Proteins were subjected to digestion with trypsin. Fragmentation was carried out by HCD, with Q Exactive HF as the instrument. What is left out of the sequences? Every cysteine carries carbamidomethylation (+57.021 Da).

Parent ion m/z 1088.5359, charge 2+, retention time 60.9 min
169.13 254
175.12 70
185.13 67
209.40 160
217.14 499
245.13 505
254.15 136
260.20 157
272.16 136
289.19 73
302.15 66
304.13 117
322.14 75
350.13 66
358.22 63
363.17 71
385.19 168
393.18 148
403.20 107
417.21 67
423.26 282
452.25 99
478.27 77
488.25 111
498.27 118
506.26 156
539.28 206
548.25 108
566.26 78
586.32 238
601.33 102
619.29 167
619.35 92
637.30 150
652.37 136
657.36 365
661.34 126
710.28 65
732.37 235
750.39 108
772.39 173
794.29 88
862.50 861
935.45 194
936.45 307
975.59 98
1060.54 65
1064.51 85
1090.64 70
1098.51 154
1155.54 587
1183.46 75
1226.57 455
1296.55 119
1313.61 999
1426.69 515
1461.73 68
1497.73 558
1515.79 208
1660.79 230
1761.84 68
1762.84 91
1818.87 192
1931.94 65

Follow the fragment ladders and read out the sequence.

With a charge of 2+, the precursor at m/z 1088.5359 amounts to 2175.057 Da as a neutral molecule.

y-ion ladder, read starting at the C-terminus, from H2O plus a proton (19.018):
y2 260.20: +241.18 = possibly K + L/I
y3 423.26: +163.06 = Y
y4 586.32: +163.06 = Y
y5 657.36: +71.04 = A
y6 772.39: +115.03 = D
y7 935.45: +163.06 = Y
y8 1098.51: +163.06 = Y
y9 1155.54: +57.03 = G
y10 1226.57: +71.03 = A
y11 1313.61: +87.04 = S
y12 1426.69: +113.08 = L/I
y13 1497.73: +71.04 = A
y14 1660.79: +163.06 = Y
y15 1761.84: +101.05 = T
y16 1818.87: +57.03 = G
y17 1931.94: +113.07 = L/I
From the last y ion up to MH+: 244.12 = possibly F + P, or L/I + M

b series read N-terminus first; origin at a proton (1.007):
b2 245.13: +244.12 = possibly F + P, or L/I + M
b3 358.22: +113.09 = L/I
b? 750.39: +392.17 = a gap, left open

The steps fix (244.12 Da)LGTYALSAGYYDAYY(241.18 Da), where a mass stands for residues that they leave open. Leu and Ile weigh the same, so both are written L.

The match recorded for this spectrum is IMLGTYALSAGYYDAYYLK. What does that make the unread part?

- IM: calculated 244.125, observed 244.12
- LK: calculated 241.179, observed 241.18
The peptide's calculated mass is 2175.060 Da.

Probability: 99%
Fragment assignments:
m/z 1313.61: y11
m/z 1155.54: y9
m/z 1497.73: y13
m/z 1426.69: y12
m/z 245.13: b2
m/z 217.14: a2
m/z 1226.57: y10
m/z 657.36: y5
m/z 423.26: y3
m/z 586.32: y4
m/z 732.37: b7-H2O
m/z 1660.79: y14
m/z 935.45: y7
m/z 1818.87: y16
m/z 772.39: y6
m/z 260.20: y2
m/z 1098.51: y8
m/z 393.18: int(GTYA)
m/z 272.16: int(LGT)
m/z 254.15: int(LGT-H2O)
m/z 661.34: b6-H2O
m/z 498.27: b5-H2O
m/z 304.13: int(GTY-H2O)
m/z 750.39: b7
m/z 403.20: int(MLGT)
m/z 1762.84: y15 13C
m/z 322.14: int(GTY)
m/z 1761.84: y15
m/z 185.13: int(AL)
m/z 302.15: int(MLG)
m/z 350.13: int(YDA)
m/z 1931.94: y17
m/z 1060.54: b11-H2O
m/z 358.22: b3